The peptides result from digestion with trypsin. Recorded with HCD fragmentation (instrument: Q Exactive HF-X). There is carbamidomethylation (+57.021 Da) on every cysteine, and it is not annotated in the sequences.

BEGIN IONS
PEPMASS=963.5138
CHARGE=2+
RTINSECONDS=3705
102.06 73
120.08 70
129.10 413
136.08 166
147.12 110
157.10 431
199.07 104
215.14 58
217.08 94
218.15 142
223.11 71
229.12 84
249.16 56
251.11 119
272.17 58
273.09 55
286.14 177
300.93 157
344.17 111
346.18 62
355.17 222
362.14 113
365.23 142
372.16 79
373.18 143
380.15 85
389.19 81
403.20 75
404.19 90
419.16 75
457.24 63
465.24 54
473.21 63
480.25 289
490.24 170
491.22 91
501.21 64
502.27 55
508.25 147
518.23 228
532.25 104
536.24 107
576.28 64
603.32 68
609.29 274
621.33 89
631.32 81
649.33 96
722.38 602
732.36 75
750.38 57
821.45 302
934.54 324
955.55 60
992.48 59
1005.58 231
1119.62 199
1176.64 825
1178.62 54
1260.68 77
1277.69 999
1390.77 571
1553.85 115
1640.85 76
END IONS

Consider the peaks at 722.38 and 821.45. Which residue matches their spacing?
It works out to 99.07, which fits valine (V) (residue mass 99.07).

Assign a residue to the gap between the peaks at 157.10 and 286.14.
It works out to 129.04, which fits glutamate (E) (residue mass 129.04).

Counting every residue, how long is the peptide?
It has 18 residues.

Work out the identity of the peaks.
1277.69 is y12 | 1176.64 is y11 | 722.38 is y6 | 1390.77 is y13 | 157.10 is b2 | 129.10 is a2 | 934.54 is y8 | 821.45 is y7 | 480.25 is y4 | 609.29 is y5 | 1005.58 is y9 | 518.23 is b5-18 | 355.17 is b4-18 | 1119.62 is y10 | 286.14 is b3 | 136.08 is imm. Y | 508.25 is a5 | 373.18 is b4 | 365.23 is y3 | 218.15 is y2 | 251.11 is int(SY) | 1553.85 is y14 | 362.14 is int(ESY-18) | 147.12 is y1 | 536.24 is b5 | 199.07 is int(ES-18) | 649.33 is b6 | 217.08 is int(ES) | 621.33 is a6 | 380.15 is int(ESY) | 229.12 is int(VE) | 631.32 is b6-18 | 1260.68 is y12-17 | 732.36 is b7-18 | 102.06 is imm. E | 223.11 is int(SY-28) | 120.08 is imm. F | 992.48 is b10 | 215.14 is int(LT) | 750.38 is b7 | 465.24 is int(SYLT)

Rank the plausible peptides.
GVESYLTGNALVLEDFAK (0.99)

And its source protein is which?
Putative transporter MmpL family (BTBSAS_40005, A0A2X0SAS8, Brochothrix thermosphacta), residues 155 to 172 (shared; other genes: 1).

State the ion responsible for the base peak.
The ion observed at m/z 1277.69 is y12. It represents the last 12 residues (TGNALVLEDFAK), charge 1+.

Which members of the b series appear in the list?
b2, b3, b4, b5, b6, b7 and b10.

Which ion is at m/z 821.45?
The signal at m/z 821.45 corresponds to y7, namely the last 7 residues (VLEDFAK), charge 1+.